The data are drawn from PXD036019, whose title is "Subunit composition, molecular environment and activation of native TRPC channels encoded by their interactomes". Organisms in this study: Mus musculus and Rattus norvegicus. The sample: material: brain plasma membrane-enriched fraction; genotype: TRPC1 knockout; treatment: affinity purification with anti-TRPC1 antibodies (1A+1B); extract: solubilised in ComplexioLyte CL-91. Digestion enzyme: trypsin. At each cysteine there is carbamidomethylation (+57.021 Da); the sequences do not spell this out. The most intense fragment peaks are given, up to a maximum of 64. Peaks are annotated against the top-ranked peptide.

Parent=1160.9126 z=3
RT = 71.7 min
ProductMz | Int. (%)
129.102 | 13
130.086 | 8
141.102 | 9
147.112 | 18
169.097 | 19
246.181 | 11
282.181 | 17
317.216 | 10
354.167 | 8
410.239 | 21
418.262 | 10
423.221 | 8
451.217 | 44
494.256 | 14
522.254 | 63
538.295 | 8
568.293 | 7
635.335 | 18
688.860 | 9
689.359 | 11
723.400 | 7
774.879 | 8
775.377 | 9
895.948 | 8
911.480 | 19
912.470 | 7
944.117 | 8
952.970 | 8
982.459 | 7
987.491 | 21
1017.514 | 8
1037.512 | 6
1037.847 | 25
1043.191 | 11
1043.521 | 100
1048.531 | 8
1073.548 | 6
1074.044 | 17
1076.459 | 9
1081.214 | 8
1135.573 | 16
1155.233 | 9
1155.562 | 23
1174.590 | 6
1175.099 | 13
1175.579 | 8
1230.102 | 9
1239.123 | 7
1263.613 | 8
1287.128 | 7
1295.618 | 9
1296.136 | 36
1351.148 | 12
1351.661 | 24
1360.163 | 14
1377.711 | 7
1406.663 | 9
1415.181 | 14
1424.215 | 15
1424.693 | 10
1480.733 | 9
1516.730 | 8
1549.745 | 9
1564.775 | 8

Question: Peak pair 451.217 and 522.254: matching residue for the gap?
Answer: Gap: 71.037 | Match: alanine (A) | Residue mass: 71.037

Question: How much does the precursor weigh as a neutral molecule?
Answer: By the relation M = (m/z − 1.00728) × 3, M is 3479.716 Da.

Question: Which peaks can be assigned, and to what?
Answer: 147.112 y1 +K, 246.181 y2 +V, 317.216 y3 +A, 418.262 y4 +T, 723.400 y7 +SFA, 911.480 y9 +ST, 1048.531 y10 +H, 1135.573 y11 +S, 568.293 y11 2+, 1263.613 y12 +Q, 688.860 y13 2+ +I, 774.879 y15 2+ +GD, 952.970 y18 2+ +DLQ, 1073.548 y20 2+ +LK, 1174.590 y22 2+ +SD, 1295.618 y24 2+ +NQ, 1043.191 y29 3+, 354.167 b3 +(-17.03)-QEL, 451.217 b4 +P, 522.254 b5 +A, 635.335 b6 +L, 129.102 y1-H2O, 130.086 y1-NH3, 1230.102 y23-NH3 2+, 1287.128 y24-NH3 2+, 1351.148 y25-NH3 2+, 1415.181 y26-NH3 2+, 987.491 b9-H2O, 423.221 a4, 494.256 a5, 1155.233 precursor-NH3 3+, 141.102 internal PA-CO, 169.097 internal PA, 282.181 internal LPA, 410.239 internal PALQ, 538.295 internal PALQQ, 689.359 y13 2+ 13C, 775.377 y15 2+ 13C, 912.470 y9 13C, 1155.562 precursor-NH3 3+ 13C, 1175.099 y22 2+ 13C, 1351.661 y25-NH3 2+ 13C

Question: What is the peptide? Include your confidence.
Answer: (-17.03)-QELPALQQNQSDLKDLQGDIQSHSTSFATAVK
How sure: confident, 99%